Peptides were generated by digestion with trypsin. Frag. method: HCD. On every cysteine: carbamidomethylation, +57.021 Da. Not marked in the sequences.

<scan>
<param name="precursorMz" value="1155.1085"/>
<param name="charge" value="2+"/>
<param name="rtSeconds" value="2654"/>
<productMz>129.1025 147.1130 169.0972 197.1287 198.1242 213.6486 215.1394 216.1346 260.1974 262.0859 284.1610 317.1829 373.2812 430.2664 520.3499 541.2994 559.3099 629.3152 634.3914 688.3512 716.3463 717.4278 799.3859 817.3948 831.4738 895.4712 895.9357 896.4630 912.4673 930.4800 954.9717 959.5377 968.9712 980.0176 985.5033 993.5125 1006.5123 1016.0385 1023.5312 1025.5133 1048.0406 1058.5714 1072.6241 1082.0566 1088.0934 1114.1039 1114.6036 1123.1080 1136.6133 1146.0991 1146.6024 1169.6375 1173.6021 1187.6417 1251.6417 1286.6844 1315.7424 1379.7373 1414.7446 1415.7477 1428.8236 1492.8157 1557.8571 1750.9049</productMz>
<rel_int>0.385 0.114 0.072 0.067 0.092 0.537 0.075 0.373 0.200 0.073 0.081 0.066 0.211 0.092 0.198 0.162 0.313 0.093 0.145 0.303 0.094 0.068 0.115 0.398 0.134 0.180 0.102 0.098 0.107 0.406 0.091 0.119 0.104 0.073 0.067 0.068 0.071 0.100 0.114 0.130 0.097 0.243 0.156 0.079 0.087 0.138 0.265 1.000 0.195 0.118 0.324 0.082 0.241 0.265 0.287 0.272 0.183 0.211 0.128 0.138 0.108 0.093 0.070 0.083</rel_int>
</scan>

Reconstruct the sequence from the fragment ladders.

The neutral mass is 2308.202 Da for the 2+ precursor at m/z 1155.1085.

Start at 19.018 (water plus a proton) and follow the y series from the C-terminus:
y1 147.1130: +128.0952 = K
y2 260.1974: +113.0844 = L/I
y3 373.2812: +113.0838 = L/I
y4 520.3499: +147.0687 = F
y5 634.3914: +114.0415 = N
y7 895.4712: +261.0798 = a gap consistent with C(+57.02) + T, or M(+15.99) + N
y8 1023.5312: +128.0600 = Q
y9 1136.6133: +113.0821 = L/I
y10 1251.6417: +115.0284 = D
y11 1379.7373: +128.0956 = K
y12 1492.8157: +113.0784 = L/I
y14 1750.9049: +258.0892 = a mass that would fit E + E
Taking the last y ion from MH+ leaves 558.30 = an open gap

b-ion series, N-terminus onward, starting at 1.007 (a proton):
b2 215.1394: +214.1321 = a gap consistent with L/I + T
b4 430.2664: +215.1270 = a gap consistent with K + S
b5 559.3099: +129.0435 = E
b6 688.3512: +129.0413 = E
b7 817.3948: +129.0436 = E
b8 930.4800: +113.0852 = L/I
b9 1058.5714: +128.0914 = K
b10 1173.6021: +115.0307 = D
b11 1286.6844: +113.0823 = L/I
b12 1414.7446: +128.0602 = Q

What the steps support is <gap 214.1321><gap 215.1270>EEELKDLQ<gap 261.0798>NFLLK; they leave the rest open. L stands for leucine or isoleucine, which have the same mass.

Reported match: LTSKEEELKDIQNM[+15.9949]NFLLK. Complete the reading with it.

- LT: calculated 214.132, observed 214.1321
- SK: calculated 215.127, observed 215.1270
- NM[+15.9949]: calculated 261.078, observed 261.0798
The peptide's calculated mass is 2308.198 Da.

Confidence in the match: 99%
Matched peaks: 129.1025 = y1-H2O+, 147.1130 = y1+, 197.1287 = b2-H2O+, 198.1242 = internal SK-H2O, 215.1394 = b2+, 216.1346 = internal SK, 260.1974 = y2+, 262.0859 = internal NM[+15.9949], 284.1610 = b3-H2O+, 317.1829 = internal TSK, 373.2812 = y3+, 430.2664 = b4+, 520.3499 = y4+, 541.2994 = b5-H2O+, 559.3099 = b5+, 634.3914 = y5+, 688.3512 = b6+, 717.4278 = y6-CH4SO+, 799.3859 = b7-H2O+, 817.3948 = b7+, 831.4738 = y7-CH4SO+, 895.4712 = y7+, 912.4673 = b8-H2O+, 930.4800 = b8+, 959.5377 = y8-CH4SO+, 968.9712 = b16++, 1006.5123 = y8-NH3+, 1016.0385 = y17-CH4SO++, 1023.5312 = y8+, 1025.5133 = b17++, 1048.0406 = y17++, 1058.5714 = b9+, 1082.0566 = b18++, 1123.1080 = prec-CH4SO++, 1136.6133 = y9+, 1146.0991 = prec-H2O++, 1146.6024 = prec-NH3++, 1173.6021 = b10+, 1187.6417 = y10-CH4SO+, 1251.6417 = y10+, 1286.6844 = b11+, 1315.7424 = y11-CH4SO+, 1379.7373 = y11+, 1414.7446 = b12+, 1415.7477 = b12+ 13C, 1428.8236 = y12-CH4SO+, 1492.8157 = y12+, 1557.8571 = y13-CH4SO+, 1750.9049 = y14+